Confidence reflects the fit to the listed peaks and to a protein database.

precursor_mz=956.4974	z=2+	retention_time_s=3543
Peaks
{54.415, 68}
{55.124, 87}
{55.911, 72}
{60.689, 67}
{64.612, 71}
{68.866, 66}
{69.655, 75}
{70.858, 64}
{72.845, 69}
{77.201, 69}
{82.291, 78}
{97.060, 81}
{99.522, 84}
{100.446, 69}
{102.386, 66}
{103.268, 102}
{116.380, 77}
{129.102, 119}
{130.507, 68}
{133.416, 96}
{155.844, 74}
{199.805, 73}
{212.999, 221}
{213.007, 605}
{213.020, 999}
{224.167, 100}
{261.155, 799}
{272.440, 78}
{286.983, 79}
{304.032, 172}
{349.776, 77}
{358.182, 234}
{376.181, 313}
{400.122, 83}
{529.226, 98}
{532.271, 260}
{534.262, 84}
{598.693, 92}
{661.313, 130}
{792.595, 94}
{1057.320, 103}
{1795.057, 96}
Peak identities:
y2 +NK 261.155
y3 +D 376.181
y5 +GV 532.271
y6 +E 661.313
b3 +NSR 358.182
y1-H2O 129.102
Interpretation: NSRPNQSLLQIEGVDNK
ID confidence: 0.90
Runners-up: n/a
Chemical formula: C79H134N26O29
Cleavages seen: 5 of 16
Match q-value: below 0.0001
Source protein: Large subunit ribosomal protein L33-b (CNAG_05800, J9VU28)
Protein positions: 20-36
Neutral mass: 1910.980 Da

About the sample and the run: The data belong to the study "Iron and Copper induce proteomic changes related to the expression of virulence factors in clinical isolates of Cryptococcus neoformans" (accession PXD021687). The sample under study is from Cryptococcus neoformans VNI. Sample details: strain: clinical isolate 2807 (VNI); material: cytoplasmic protein extract of yeast cells; medium: minimal medium. Digestion enzyme: trypsin. The experiment used Q Exactive HF as its mass spectrometer.